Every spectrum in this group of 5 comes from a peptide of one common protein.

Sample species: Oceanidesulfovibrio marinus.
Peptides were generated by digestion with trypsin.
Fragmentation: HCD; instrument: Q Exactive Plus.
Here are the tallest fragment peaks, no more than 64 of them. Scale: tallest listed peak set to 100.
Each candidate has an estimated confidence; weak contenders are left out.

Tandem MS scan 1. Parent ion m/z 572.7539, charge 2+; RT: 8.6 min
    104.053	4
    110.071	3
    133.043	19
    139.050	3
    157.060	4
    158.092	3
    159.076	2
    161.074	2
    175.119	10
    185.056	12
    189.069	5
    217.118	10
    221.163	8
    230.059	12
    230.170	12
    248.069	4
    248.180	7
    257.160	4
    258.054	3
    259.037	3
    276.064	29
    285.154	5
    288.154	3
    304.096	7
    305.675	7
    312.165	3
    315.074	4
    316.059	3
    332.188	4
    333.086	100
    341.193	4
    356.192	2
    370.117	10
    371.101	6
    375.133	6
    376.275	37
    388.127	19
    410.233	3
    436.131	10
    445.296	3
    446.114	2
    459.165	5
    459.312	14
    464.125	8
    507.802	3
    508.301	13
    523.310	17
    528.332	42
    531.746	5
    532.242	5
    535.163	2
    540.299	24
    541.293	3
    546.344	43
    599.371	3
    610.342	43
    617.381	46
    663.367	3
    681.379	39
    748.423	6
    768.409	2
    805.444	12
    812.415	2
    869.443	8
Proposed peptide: C(cam)DGMASM(ox)K(tmt) - firm, 99%
Annotation:
imm(M)	104.053
a1	133.043
int AS	159.076
int GM-CO	161.074
int GM	189.069
intact tag	230.170
a2	248.069
b2-H2O	258.054
b2	276.064
int DGM	304.096
b3-H2O	315.074
y4-H2O^2	332.188
b3	333.086
y4^2	341.193
int DGMA	375.133
y1	376.275
a4	436.131
b4-H2O	446.114
y2-CH4SO	459.312
b4	464.125
y2	523.310
b5	535.163
y3-CH4SO	546.344
y3	610.342
y4-CH4SO	617.381
y4-H2O	663.367
y4	681.379
y5-CH4SO	748.423
y6-CH4SO	805.444
y5	812.415
y6	869.443

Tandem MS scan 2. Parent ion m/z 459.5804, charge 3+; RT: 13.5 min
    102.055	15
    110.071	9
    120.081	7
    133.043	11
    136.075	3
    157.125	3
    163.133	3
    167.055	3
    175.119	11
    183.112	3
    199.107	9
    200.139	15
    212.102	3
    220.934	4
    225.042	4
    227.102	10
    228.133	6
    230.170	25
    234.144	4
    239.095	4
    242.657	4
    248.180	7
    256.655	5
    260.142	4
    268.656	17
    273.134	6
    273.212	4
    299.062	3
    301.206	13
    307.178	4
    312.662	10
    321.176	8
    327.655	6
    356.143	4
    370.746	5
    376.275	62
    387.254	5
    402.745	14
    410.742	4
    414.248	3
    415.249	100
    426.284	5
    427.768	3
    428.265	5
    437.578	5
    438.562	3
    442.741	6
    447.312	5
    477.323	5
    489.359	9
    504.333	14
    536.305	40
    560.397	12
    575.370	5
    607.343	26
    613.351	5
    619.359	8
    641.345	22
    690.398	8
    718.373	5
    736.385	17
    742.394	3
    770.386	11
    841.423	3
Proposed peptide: (tmt)-ANPEEAC(cam)K(tmt) - firm, 99%
Annotation:
imm(E)	102.055
imm(C(cam))	133.043
int PE-CO	199.107
int NP	212.102
int PE	227.102
intact tag	230.170
y2-NH3^2	260.142
y2^2	268.656
a1	273.212
b1	301.206
int PEE	356.143
y1	376.275
a2	387.254
b2	415.249
y2	536.305
y3	607.343
a4	613.351
b4	641.345
y4-H2O	718.373
y4	736.385
a5	742.394
b5	770.386
b6	841.423

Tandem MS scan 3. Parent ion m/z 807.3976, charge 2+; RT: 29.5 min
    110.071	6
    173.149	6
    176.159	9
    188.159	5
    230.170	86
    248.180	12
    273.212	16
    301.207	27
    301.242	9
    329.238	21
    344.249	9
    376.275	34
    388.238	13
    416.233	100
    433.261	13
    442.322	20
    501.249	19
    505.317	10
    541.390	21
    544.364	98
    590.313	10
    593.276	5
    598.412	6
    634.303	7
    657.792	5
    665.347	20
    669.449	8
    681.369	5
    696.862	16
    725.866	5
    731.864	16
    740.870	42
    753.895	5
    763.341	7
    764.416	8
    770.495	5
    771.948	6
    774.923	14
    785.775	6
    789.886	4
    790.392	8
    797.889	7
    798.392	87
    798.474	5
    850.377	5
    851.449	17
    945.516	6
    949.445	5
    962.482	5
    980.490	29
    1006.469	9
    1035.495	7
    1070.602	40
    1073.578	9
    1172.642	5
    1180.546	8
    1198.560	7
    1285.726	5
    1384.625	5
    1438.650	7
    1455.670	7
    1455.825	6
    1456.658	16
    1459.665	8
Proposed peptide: (tmt)-ADW(diox)ESVC(cam)EK(tmt) - good, 90%
Annotation:
intact tag	230.170
a1	273.212
b1	301.207
y1	376.275
a2	388.238
b2	416.233
y2	505.317
b3	634.303
y3	665.347
b4	763.341
y4	764.416
prec-H2O^2	798.392
b5	850.377
y5	851.449
b6	949.445
y6-H2O	962.482
y6	980.490
y7-H2O	1180.546
y7	1198.560

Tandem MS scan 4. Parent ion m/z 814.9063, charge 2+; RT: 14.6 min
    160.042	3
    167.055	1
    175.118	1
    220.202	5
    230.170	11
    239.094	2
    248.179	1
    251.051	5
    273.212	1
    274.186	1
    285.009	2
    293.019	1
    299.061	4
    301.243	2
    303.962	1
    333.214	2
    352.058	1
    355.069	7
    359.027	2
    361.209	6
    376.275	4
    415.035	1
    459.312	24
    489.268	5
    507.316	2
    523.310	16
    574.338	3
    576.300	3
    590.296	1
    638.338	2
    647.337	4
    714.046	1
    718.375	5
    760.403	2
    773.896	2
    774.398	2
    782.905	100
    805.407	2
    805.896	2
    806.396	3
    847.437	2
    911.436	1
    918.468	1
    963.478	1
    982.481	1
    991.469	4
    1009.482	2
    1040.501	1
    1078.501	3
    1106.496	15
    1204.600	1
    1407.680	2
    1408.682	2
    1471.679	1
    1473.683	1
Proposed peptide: (tmt)-MQSAASGEN(deam)M(ox)K(tmt) - firm, 99%
Annotation:
intact tag	230.170
a1	333.214
b1	361.209
y1	376.275
y2-CH4SO	459.312
b2	489.268
y2	523.310
y3-CH4SO	574.338
b3	576.300
y3	638.338
b4	647.337
b5	718.375
y5-CH4SO	760.403
prec-CH4SO^2	782.905
b6	805.407
prec-H2O^2	805.896
prec-NH3^2	806.396
y6-CH4SO	847.437
y6	911.436
y7-CH4SO	918.468
a8	963.478
b8	991.469
a9	1078.501
b9	1106.496
y10-CH4SO	1204.600

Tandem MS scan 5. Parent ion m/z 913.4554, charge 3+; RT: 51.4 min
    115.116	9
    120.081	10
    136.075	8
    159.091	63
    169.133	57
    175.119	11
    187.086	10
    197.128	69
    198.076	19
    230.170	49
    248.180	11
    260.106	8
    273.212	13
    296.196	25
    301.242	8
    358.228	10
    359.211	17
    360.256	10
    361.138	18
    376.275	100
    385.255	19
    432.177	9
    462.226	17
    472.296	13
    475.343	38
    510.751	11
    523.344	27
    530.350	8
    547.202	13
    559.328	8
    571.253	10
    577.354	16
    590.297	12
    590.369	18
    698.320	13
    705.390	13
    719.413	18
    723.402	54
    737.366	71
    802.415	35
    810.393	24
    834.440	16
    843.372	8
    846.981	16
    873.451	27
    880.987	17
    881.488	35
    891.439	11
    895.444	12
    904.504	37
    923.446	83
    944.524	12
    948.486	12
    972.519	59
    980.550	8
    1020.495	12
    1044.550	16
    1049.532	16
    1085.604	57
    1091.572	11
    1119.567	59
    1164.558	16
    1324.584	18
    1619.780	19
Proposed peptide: (tmt)-SDGTFWPVPVVC(cam)DTNDEDVK(tmt) - firm, 99%
Annotation:
imm(F)	120.081
imm(W)	159.091
intact tag	230.170
int VPV	296.196
y1	376.275
y2	475.343
int PVVC(cam)D	571.253
b4	590.297
y3	590.369
y4	719.413
b5	737.366
y12^2	810.393
y5	834.440
a6	895.444
b6	923.446
y6	948.486
b7	1020.495
y7	1049.532
a8	1091.572
b8	1119.567
y8	1164.558
y9	1324.584
y12	1619.780

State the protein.
sulfate adenylyltransferase (sat, A0A6P1ZKR7).

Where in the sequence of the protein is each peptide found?
ADWESVCEK (64-72), SDGTFWPVPVVCDTNDEDVK (76-95), ANPEEACK (327-334), CDGMASMK (356-363), MQSAASGENMK (418-428).

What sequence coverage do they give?
56 of 428 residues, which is 13%.